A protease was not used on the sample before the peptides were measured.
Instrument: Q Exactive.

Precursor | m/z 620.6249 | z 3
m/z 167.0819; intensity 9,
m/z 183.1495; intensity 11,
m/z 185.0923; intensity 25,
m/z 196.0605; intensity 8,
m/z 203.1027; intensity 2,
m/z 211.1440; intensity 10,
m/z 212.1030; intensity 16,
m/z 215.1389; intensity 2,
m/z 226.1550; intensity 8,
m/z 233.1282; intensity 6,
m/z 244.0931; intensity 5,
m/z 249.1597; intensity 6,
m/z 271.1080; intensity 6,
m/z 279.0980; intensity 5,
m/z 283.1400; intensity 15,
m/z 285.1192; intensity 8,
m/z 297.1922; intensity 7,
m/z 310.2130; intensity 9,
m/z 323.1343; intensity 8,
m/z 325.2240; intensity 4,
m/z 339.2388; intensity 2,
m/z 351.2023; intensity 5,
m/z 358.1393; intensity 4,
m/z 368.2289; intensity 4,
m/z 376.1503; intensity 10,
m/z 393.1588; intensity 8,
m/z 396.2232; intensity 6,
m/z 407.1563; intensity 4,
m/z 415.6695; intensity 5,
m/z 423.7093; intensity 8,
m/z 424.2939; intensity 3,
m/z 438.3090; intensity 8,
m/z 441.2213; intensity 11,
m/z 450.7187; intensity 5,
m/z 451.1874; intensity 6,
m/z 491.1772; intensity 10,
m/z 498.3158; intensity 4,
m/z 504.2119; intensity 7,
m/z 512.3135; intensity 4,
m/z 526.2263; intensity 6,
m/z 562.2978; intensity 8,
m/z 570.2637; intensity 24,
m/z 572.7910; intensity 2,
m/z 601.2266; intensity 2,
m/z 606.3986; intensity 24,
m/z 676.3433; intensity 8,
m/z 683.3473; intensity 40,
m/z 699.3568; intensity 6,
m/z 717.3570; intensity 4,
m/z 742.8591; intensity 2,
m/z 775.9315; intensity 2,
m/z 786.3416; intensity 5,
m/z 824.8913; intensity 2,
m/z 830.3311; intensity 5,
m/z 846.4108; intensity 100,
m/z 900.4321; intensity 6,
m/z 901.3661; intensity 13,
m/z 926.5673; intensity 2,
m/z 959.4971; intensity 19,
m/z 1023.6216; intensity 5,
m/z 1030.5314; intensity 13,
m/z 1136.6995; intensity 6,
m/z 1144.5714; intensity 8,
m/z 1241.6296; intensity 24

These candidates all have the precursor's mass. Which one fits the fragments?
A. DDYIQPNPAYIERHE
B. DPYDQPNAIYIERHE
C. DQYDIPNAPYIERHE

Answer: B
Ion types: b and y; matched: 6 for A, 16 for B and 8 for C.

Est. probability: 99%
What each peak is: 285.1192 [y2+]; 441.2213 [y3+]; 570.2637 [y4+]; 683.3473 [y5+]; 846.4108 [y6+]; 423.7093 [y6++]; 959.4971 [y7+]; 1030.5314 [y8+]; 1144.5714 [y9+]; 572.7910 [y9++]; 1241.6296 [y10+]; 742.8591 [y12++]; 376.1503 [b3+]; 491.1772 [b4+]; 830.3311 [b7+]; 901.3661 [b8+]; 676.3433 [y11-H2O++]; 358.1393 [b3-H2O+]; 601.2266 [b5-H2O+]; 185.0923 [a2+]; 212.1030 [int(PN)]; 244.0931 [int(DQ)]; 279.0980 [int(YD)]; 283.1400 [int(PNA)]; 396.2232 [int(PNAI)]; 407.1563 [int(YDQ)]; 504.2119 [int(PYDQ)]; 562.2978 [int(YIER)]